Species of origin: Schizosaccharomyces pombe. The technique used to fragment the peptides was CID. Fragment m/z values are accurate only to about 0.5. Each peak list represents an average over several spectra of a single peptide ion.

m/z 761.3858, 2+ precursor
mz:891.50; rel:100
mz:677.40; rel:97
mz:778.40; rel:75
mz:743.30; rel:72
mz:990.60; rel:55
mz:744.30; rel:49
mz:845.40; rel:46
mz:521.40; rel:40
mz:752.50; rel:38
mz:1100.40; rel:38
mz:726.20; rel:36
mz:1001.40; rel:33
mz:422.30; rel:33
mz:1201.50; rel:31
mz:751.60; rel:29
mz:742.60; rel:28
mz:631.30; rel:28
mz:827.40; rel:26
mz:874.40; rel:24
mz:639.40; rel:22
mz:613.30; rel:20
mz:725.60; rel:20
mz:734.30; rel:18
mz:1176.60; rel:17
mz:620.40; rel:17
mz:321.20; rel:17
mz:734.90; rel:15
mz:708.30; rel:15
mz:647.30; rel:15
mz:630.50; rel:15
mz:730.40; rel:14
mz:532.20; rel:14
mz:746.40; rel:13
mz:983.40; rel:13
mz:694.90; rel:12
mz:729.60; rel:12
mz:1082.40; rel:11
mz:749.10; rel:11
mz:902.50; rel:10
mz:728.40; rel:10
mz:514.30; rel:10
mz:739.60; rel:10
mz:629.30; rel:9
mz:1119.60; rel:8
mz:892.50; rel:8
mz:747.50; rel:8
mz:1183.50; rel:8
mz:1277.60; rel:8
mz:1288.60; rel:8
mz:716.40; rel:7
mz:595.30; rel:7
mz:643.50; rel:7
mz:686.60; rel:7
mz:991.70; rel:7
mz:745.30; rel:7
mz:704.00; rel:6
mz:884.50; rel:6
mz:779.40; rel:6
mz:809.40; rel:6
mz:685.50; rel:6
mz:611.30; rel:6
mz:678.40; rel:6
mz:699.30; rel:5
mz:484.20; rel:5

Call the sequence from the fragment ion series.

Given a precursor m/z of 761.3858 and a charge of 2+, the neutral mass equals 1520.757 Da.

y fragments, read from the C-terminus, starting with one water and one proton (19.018):
y 321.20: +302.18 = residues left unassigned
y 422.30: +101.10 = T
y 521.40: +99.10 = V
y 620.40: +99.00 = V
y 677.40: +57.00 = G
y 778.40: +101.00 = T
y 891.50: +113.10 = L/I
y 990.60: +99.10 = V
y 1119.60: +129.00 = E
y 1176.60: +57.00 = G
y 1277.60: +101.00 = T
Between the last y ion and the whole peptide (MH+): 244.16 = a gap (could be D + E, or F + P, or L/I + M, or M(+15.99) + P, in either order)

From a start of one proton (1.007), the b ions read from the N-terminal end:
b 532.20: +531.19 = residues left unassigned
b 631.30: +99.10 = V
b 845.40: +214.10 = a gap (could be D + V, or L/I + T, in either order)
b 902.50: +57.10 = G
b 1001.40: +98.90 = V
b 1100.40: +99.00 = V
b 1201.50: +101.10 = T
b 1288.60: +87.10 = S
Between the last b ion and the whole peptide (MH+ - H2O): 215.15 = a gap (could be K/Q + S, or N + T, in either order)

That gives {244.16}TGEVLTGVVTS{215.15}; these steps do not settle the rest. Any L could be I.

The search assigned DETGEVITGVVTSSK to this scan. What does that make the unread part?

DE weighs 244.070, for the gap of 244.16.
SK weighs 215.127, for the gap of 215.15.
The whole peptide comes to 1520.757 Da, against 1520.757 measured.

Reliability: 99%
Ion assignments:
| m/z | ion |
|---|---|
| 321.20 | y3 |
| 422.30 | y4 |
| 514.30 | b5-H2O |
| 521.40 | y5 |
| 532.20 | b5 |
| 613.30 | b6-H2O |
| 620.40 | y6 |
| 630.50 | y13-H2O²⁺ |
| 631.30 | b6 |
| 639.40 | y13²⁺ |
| 677.40 | y7 |
| 678.40 | y7 M+1 |
| 694.90 | y14-H2O²⁺ |
| 704.00 | y14²⁺ |
| 716.40 | a7 |
| 752.50 | p-H2O²⁺ |
| 778.40 | y8 |
| 779.40 | y8 M+1 |
| 827.40 | b8-H2O |
| 845.40 | b8 |
| 874.40 | a9 or y9-NH3 |
| 884.50 | b9-H2O |
| 891.50 | y9 |
| 892.50 | y9 M+1 |
| 902.50 | b9 |
| 983.40 | b10-H2O |
| 990.60 | y10 |
| 991.70 | y10 M+1 |
| 1001.40 | b10 |
| 1100.40 | b11 |
| 1119.60 | y11 |
| 1176.60 | y12 |
| 1183.50 | b12-H2O |
| 1201.50 | b12 |
| 1277.60 | y13 |
| 1288.60 | b13 |